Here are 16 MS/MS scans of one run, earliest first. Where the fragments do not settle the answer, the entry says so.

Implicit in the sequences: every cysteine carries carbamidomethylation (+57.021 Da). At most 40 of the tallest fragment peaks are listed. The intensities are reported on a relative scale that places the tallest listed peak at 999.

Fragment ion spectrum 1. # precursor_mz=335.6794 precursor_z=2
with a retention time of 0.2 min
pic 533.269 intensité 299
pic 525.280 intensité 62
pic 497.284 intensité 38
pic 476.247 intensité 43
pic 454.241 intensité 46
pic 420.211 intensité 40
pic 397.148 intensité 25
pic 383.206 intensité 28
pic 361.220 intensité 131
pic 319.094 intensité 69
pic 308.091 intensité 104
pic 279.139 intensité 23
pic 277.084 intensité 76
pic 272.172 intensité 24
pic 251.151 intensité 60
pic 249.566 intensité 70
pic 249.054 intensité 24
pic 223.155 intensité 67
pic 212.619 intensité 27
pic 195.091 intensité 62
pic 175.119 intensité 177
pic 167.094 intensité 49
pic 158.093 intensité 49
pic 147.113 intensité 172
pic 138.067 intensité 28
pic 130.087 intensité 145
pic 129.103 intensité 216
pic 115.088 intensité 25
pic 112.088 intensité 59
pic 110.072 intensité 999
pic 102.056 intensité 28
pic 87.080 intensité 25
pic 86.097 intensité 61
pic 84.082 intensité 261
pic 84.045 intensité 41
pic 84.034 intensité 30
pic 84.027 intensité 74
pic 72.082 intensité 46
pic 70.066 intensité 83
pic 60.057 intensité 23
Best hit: none found
Measured neutral mass: 669.344 Da

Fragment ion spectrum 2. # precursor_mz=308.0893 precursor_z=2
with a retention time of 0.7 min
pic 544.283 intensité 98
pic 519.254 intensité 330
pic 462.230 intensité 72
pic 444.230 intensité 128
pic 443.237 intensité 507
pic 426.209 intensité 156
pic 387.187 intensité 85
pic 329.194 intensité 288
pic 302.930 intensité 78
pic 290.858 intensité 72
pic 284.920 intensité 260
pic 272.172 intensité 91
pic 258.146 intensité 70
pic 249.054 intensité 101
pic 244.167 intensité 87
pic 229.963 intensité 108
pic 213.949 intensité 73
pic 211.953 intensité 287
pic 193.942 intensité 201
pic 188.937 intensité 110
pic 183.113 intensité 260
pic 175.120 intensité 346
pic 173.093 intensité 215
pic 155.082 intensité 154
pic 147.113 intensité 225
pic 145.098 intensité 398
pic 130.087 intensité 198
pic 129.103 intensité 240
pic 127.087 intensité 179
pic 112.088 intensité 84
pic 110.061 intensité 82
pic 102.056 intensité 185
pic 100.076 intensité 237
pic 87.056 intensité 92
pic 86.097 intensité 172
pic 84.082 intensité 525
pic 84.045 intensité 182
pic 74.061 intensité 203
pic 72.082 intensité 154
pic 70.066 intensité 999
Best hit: none found
Measured neutral mass: 614.164 Da

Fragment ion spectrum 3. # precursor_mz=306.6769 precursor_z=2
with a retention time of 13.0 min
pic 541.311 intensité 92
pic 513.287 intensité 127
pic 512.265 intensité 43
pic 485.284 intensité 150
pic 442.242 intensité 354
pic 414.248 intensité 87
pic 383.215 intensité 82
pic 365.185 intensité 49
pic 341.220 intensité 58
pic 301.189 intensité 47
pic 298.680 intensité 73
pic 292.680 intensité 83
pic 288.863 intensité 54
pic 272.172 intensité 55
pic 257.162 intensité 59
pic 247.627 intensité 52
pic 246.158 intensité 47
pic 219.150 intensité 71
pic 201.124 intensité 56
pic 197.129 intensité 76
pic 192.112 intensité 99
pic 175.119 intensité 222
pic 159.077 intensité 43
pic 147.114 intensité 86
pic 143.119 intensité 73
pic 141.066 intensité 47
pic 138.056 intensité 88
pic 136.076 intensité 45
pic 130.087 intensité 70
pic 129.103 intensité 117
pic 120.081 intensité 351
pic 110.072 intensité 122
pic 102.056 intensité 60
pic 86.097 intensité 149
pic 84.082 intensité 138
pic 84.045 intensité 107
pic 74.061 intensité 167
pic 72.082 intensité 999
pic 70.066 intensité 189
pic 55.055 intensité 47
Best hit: no peptide assigned
Measured neutral mass: 611.339 Da

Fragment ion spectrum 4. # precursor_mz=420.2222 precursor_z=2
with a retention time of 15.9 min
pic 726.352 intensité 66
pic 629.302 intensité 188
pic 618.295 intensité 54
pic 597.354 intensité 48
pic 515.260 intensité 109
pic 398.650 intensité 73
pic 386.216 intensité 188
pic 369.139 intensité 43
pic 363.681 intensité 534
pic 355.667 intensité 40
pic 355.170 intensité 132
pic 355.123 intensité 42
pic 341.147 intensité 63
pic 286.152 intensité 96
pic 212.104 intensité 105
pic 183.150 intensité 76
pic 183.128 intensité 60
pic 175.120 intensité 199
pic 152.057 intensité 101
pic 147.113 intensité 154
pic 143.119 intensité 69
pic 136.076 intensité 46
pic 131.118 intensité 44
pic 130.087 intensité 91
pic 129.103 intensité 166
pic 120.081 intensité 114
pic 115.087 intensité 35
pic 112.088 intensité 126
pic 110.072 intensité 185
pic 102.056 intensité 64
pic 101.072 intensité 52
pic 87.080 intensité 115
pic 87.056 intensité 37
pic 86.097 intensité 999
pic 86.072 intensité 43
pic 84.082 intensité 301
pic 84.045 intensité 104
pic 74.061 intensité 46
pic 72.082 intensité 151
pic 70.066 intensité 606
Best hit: LPNEPNR, good
Theoretical neutral mass: 838.4297 Da; Measured neutral mass: 838.430 Da; Order taken from the database: P5-N6
Peak identities: [(70.066, "imm(P)"), (84.045, "imm(E-H2O)"), (86.097, "imm(L/I)"), (87.056, "imm(N)"), (102.056, "imm(E)"), (112.088, "imm(R-NH3)"), (175.120, "y(1)"), (183.150, "a(2)"), (212.104, "internal-PN"), (341.147, "internal-PNE"), (355.170, "y(6)-NH3²⁺"), (363.681, "y(6)²⁺"), (386.216, "y(3)"), (515.260, "y(4)"), (629.302, "y(5)"), (726.352, "y(6)")]

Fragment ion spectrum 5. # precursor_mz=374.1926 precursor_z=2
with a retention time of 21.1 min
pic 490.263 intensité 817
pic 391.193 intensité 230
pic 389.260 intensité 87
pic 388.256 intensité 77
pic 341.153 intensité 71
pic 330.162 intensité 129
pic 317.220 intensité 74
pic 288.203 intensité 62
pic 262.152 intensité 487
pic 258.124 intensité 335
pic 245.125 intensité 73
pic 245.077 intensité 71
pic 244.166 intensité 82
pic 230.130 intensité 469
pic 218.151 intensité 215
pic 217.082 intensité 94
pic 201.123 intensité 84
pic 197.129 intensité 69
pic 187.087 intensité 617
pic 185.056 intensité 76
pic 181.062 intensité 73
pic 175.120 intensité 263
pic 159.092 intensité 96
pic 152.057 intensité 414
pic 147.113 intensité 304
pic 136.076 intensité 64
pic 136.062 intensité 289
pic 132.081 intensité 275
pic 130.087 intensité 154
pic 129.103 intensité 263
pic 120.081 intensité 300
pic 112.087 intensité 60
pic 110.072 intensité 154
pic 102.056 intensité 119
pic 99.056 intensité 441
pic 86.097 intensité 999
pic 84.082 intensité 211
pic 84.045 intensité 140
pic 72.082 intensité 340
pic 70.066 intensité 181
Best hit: no peptide assigned
Measured neutral mass: 746.371 Da

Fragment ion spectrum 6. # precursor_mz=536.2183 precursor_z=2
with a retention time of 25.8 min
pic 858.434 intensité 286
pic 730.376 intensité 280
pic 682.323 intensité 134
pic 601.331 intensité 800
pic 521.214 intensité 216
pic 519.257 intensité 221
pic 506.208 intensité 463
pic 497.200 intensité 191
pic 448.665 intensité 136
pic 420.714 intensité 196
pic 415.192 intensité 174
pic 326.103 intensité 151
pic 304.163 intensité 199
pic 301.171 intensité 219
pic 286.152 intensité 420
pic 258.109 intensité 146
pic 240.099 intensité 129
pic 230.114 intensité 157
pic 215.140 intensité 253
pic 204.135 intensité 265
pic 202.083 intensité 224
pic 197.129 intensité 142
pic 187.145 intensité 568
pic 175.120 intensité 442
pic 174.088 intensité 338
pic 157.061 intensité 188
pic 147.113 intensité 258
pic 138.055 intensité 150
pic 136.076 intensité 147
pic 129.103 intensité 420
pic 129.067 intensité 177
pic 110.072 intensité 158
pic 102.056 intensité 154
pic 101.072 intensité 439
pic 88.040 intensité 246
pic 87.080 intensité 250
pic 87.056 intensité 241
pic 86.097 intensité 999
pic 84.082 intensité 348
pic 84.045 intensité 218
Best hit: unidentified
Measured neutral mass: 1070.422 Da

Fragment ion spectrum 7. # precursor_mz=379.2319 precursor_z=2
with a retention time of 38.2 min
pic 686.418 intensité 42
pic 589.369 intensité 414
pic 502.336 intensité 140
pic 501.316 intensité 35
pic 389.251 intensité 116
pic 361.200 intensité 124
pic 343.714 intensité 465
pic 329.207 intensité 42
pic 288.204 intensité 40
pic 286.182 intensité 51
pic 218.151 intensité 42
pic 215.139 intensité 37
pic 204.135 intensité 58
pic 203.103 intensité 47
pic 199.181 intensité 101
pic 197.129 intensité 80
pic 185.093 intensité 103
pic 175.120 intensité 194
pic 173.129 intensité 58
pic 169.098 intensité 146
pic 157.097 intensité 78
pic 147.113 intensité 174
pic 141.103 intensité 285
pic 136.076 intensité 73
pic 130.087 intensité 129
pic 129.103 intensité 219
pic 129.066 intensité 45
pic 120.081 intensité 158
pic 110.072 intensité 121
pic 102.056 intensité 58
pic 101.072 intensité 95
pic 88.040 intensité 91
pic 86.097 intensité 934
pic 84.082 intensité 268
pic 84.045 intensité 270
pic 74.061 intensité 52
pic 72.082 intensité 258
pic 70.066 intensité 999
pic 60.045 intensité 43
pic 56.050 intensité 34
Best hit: APSLTLR, fair; APSLLTR, speculative
Different peptides fit this precursor.
Measured neutral mass: 756.449 Da
Peak identities (top candidate): [(60.045, "imm(S)"), (70.066, "imm(P)"), (74.061, "imm(T)"), (86.097, "imm(L/I)"), (141.103, "a(2)"), (157.097, "internal-PS-CO"), (169.098, "b(2)"), (175.120, "y(1)"), (185.093, "internal-PS"), (197.129, "internal-LT-H2O"), (215.139, "internal-LT"), (286.182, "y(5)-H2O²⁺"), (288.204, "y(2)"), (343.714, "y(6)²⁺"), (389.251, "y(3)"), (502.336, "y(4)"), (589.369, "y(5)"), (686.418, "y(6)")]

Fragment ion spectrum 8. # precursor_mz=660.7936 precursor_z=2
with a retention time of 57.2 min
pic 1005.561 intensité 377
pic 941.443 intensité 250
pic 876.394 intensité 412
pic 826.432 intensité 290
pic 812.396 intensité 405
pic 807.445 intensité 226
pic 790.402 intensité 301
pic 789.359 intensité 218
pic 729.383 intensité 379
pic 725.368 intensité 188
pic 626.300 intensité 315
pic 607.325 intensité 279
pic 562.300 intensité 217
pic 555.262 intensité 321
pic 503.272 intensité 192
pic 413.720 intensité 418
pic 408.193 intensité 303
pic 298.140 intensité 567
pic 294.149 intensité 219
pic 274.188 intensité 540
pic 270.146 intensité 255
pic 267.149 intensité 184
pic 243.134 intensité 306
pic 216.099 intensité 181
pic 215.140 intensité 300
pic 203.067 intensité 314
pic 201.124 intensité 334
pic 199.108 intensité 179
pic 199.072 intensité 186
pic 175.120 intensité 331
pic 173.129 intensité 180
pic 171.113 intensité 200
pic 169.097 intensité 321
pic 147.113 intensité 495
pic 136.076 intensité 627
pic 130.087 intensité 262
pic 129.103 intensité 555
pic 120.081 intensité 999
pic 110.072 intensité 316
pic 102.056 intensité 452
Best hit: unknown
Measured neutral mass: 1319.573 Da

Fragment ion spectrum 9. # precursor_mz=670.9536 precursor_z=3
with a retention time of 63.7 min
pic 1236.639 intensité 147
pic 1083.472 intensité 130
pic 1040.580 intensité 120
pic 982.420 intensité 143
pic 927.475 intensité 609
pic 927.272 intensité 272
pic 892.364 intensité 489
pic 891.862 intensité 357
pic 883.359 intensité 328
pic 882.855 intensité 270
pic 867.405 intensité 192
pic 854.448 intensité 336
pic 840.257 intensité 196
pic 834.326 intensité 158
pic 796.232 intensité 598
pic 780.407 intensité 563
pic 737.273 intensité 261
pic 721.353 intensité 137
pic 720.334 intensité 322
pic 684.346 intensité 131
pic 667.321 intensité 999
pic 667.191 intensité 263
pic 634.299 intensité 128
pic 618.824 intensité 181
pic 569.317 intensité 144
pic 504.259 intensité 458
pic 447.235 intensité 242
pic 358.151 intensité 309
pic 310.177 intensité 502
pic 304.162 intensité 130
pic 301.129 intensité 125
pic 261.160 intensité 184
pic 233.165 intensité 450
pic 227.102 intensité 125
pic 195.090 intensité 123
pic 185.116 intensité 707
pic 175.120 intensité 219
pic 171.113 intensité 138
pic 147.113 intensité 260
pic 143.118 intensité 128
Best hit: unknown
Measured neutral mass: 2009.839 Da

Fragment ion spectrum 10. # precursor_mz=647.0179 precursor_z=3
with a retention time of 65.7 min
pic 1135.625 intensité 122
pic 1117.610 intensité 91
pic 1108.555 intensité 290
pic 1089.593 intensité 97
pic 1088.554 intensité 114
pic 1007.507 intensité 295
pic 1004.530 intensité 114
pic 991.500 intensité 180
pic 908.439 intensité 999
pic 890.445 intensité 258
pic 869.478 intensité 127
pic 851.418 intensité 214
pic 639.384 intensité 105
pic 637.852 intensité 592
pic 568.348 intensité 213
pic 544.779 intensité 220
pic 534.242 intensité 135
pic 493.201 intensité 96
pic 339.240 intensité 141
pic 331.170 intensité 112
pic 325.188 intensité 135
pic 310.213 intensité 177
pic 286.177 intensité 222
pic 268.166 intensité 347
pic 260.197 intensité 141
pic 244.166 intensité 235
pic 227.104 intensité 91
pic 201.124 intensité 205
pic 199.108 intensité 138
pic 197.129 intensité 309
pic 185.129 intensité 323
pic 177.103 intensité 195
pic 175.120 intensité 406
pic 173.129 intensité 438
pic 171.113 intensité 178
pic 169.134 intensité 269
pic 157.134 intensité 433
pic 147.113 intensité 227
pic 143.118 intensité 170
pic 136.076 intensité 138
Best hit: no confident match
Measured neutral mass: 1938.032 Da

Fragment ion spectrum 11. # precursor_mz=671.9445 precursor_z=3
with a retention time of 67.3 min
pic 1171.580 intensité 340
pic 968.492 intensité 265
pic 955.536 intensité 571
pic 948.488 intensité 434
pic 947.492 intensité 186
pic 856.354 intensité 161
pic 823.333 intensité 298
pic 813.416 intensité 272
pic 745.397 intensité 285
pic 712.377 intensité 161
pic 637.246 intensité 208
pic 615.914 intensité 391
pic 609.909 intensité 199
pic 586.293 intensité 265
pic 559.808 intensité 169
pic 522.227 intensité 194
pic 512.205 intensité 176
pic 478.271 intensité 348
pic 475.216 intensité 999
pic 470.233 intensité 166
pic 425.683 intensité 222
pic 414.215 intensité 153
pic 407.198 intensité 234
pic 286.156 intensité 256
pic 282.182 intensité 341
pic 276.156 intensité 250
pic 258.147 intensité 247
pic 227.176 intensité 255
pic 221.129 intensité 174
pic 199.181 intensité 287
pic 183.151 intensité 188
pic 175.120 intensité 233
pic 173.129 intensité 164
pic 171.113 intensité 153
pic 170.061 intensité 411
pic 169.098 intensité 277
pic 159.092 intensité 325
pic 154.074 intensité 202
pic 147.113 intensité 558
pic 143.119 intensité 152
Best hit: none found
Measured neutral mass: 2012.812 Da

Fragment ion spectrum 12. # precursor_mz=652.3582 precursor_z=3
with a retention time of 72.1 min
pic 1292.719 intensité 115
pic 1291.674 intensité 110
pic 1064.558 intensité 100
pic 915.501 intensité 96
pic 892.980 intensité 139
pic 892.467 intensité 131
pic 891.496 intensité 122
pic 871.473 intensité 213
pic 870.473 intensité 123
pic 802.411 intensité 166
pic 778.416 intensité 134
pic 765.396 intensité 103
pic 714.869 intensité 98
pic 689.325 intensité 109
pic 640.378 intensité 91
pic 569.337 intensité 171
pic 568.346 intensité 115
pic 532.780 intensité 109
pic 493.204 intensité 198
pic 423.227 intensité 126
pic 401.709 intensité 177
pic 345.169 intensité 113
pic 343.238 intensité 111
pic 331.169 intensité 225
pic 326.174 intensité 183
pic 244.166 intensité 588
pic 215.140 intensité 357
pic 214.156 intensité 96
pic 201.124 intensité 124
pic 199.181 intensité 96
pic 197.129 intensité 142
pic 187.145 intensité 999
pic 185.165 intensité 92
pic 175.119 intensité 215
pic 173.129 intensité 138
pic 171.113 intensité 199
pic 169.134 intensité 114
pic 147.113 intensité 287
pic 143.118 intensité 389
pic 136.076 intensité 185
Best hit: not identified
Measured neutral mass: 1954.053 Da

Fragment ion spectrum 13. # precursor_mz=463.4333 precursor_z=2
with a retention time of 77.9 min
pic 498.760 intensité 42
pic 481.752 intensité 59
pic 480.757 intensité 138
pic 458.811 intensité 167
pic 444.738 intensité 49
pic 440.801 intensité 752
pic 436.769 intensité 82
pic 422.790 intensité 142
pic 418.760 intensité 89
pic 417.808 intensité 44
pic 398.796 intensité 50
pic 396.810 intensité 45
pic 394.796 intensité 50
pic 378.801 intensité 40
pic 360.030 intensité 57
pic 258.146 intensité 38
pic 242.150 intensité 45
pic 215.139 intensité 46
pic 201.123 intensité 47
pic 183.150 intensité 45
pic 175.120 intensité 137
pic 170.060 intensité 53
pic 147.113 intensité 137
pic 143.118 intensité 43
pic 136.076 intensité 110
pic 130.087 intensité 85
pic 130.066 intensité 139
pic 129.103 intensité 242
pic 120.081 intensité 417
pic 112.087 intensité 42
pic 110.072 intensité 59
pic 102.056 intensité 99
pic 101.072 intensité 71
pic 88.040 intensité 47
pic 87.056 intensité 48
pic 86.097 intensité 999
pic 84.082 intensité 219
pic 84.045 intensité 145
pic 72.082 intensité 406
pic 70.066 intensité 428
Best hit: unidentified
Measured neutral mass: 924.852 Da

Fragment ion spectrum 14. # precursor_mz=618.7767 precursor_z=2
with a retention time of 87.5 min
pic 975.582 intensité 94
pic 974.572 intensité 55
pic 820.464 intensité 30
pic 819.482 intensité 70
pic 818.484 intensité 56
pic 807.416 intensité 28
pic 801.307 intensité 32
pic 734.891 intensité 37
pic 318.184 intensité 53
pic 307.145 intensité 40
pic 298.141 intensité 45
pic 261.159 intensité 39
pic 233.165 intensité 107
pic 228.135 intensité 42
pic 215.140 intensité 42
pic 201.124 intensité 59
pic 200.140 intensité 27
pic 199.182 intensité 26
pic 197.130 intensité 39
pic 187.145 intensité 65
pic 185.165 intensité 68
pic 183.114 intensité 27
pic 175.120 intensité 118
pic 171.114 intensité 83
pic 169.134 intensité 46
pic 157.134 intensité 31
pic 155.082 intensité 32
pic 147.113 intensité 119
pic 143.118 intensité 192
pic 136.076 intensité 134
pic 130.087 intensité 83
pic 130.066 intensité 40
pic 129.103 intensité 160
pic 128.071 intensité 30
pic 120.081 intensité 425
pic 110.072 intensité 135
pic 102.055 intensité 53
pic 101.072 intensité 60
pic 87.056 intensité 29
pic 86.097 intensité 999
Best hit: unassigned
Measured neutral mass: 1235.539 Da

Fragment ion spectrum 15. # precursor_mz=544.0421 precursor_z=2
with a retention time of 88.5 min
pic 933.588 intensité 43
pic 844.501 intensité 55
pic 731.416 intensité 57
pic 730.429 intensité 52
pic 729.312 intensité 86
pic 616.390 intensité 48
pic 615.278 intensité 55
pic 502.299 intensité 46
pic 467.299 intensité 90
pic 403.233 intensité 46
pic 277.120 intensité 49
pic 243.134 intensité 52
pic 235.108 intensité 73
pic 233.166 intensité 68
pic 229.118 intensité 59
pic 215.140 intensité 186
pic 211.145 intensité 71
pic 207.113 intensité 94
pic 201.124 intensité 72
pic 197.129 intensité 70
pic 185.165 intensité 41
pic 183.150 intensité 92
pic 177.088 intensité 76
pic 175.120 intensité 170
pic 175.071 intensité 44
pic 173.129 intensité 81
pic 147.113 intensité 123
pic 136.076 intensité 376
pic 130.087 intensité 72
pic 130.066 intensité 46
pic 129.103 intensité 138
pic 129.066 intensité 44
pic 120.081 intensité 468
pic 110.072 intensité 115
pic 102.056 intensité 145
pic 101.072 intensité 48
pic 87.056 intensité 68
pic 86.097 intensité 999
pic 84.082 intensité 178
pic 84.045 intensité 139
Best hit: not identified
Measured neutral mass: 1086.070 Da

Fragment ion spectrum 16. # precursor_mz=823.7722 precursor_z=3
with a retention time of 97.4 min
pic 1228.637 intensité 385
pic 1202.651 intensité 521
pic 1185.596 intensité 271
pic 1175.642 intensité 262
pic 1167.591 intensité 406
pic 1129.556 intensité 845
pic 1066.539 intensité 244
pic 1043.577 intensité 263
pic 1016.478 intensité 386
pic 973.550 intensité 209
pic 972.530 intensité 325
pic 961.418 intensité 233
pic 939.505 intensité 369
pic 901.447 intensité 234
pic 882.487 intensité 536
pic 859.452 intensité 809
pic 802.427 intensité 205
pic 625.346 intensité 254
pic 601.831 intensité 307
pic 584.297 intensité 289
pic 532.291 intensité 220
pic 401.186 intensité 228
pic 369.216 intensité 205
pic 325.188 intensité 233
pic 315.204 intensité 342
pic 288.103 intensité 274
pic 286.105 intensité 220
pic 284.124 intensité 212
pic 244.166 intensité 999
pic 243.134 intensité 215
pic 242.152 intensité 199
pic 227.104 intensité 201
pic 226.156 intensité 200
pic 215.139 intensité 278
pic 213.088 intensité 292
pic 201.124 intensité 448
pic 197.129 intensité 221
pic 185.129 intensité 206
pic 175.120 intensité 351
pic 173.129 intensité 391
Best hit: none found
Measured neutral mass: 2468.295 Da

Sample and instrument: Derived from Homo sapiens. Urea denaturation and sonication, DTT reduction, iodoacetamide alkylation, LysC/trypsin overnight digestion, C18 StageTip cleanup; label-free LC-MS/MS on Orbitrap instruments. Sample conditions: time: 1 h; method: label-free. Proteolysis: trypsin. Fragmentation was carried out by HCD.